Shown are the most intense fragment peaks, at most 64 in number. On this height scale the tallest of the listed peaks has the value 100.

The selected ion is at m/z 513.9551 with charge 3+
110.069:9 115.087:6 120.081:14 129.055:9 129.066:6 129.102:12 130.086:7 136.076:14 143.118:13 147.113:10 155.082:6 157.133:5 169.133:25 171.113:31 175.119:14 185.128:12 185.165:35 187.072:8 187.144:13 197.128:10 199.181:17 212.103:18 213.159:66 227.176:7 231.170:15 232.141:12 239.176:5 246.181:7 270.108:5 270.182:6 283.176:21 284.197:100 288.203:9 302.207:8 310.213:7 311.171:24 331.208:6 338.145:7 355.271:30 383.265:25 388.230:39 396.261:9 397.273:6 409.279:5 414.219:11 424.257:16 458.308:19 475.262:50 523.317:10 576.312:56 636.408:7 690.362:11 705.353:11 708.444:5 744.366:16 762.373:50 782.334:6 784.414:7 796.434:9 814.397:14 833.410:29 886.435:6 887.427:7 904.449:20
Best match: GGPVIVLAAGETSGVGR (secure)
PTMs: none | Calculated monoisotopic mass: 1538.8417 Da | Precursor error: +1.2 ppm | Matched intensity: 49% | Cleavages seen: 13 of 16 | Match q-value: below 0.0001 | Protein: Uncharacterized protein (SMACR_01511, A0A8S8ZJU7) | Observed mass: 1538.843 Da | Order taken from the database: G1-P3, V6-L7
Labelled peaks:
110.069 9 ?
115.087 6 ?
120.081 14 ?
129.055 9 ?
129.066 6 ?
129.102 12 ?
130.086 7 ?
136.076 14 ?
143.118 13 ?
147.113 10 ?
155.082 6 ?
157.133 5 ?
169.133 25 ?
171.113 31 ?
175.119 14 y1
185.128 12 ?
185.165 35 ?
187.072 8 ?
187.144 13 ?
197.128 10 ?
199.181 17 ?
212.103 18 b3
213.159 66 ?
227.176 7 ?
231.170 15 ?
232.141 12 y2
239.176 5 ?
246.181 7 ?
270.108 5 ?
270.182 6 ?
283.176 21 a4
284.197 100 internal VLA
288.203 9 ?
302.207 8 ?
310.213 7 internal PVI
311.171 24 b4
331.208 6 y3
338.145 7 ?
355.271 30 ?
383.265 25 ?
388.230 39 y4
396.261 9 a5
397.273 6 ?
409.279 5 internal PVIV
414.219 11 ?
424.257 16 b5
458.308 19 ?
475.262 50 y5
523.317 10 ?
576.312 56 y6
636.408 7 b7
690.362 11 ?
705.353 11 y7
708.444 5 ?
744.366 16 y8-H2O
762.373 50 y8
782.334 6 ?
784.414 7 ?
796.434 9 ?
814.397 14 ?
833.410 29 y9
886.435 6 y10-H2O
887.427 7 y10-NH3
904.449 20 y10

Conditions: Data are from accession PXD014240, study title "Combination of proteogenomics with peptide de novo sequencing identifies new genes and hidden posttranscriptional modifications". Derived from Sordaria macrospora. The sample: strain: R19027 (wild type); genotype: wild type; genome: PRJNA391581; material: mycelium; time: 7 days; medium: BMM liquid medium; method: trypsin digestion, pH 8. The sample was digested using trypsin.